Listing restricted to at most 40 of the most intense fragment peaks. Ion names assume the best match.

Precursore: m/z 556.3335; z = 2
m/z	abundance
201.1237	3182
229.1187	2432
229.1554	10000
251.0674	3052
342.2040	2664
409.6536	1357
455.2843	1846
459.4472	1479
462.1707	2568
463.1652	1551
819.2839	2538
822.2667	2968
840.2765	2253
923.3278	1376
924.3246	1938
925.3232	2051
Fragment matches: 229.1554 y2 | 229.1187 b2 | 342.2040 b3 | 455.2843 b4 | 201.1237 a2
Proposed peptide: DILLLDVTPL - 0.55; else DLLLLDVTPL - 0.25

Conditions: The sample: organism: Turritopsis sp; material: cyst; treatment: mechanical injury. Protease: trypsin. MS instrument: LTQ Orbitrap | fragmentation: HCD.